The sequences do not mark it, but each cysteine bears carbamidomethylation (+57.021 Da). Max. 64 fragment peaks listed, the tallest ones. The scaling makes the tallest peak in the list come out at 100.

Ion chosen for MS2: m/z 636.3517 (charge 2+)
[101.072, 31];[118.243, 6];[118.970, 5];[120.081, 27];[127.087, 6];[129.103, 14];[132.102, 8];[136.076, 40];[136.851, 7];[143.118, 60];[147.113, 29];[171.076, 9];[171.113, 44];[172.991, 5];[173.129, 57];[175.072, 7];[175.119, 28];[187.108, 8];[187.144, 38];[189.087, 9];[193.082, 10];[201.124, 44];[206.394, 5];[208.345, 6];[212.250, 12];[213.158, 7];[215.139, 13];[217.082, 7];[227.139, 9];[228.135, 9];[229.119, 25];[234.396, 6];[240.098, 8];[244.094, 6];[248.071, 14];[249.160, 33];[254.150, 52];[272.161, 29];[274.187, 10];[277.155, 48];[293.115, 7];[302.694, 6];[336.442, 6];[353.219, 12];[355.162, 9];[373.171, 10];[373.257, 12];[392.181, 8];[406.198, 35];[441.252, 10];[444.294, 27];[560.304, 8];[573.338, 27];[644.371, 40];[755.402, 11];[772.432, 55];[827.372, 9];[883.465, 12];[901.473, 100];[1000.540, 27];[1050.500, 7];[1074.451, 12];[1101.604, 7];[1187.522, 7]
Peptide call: GLTVEQAEAVVR
Confidence: 0.99
Modified residues: none
Mass error: +0.6 ppm
Intensity explained: 60%
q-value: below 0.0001
From protein: Cytoplasmic dynein 1 heavy chain 1 (DYNC1H1, Q14204)
Residues: 3926-3937
Precursor neutral mass: 1270.689 Da
Cleavage: one end was not made by the enzyme
Annotation: 901.473 = y8 | 143.118 = a2 | 173.129 = internal TV-CO | 772.432 = y7 | 254.150 = b3-H2O | 171.113 = b2 | 201.124 = internal TV | 644.371 = y6 | 187.144 = internal LT-CO | 101.072 = Imm-Q | 272.161 = b3 | 175.119 = y1 | 444.294 = y4 | 1000.540 = y9 | 573.338 = y5 | 229.119 = internal VE | 215.139 = internal LT | 883.465 = y8-H2O | 353.219 = b4-H2O | 373.257 = y3 | 755.402 = y7-NH3 | 274.187 = y2

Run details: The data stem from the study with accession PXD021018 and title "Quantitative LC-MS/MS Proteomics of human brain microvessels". organism=Homo sapiens. Recorded for this sample: material: brain microvessels; extract: tryptic peptides (FASP). Cleaved with trypsin. Which instrument and fragmentation? Q Exactive HF and HCD.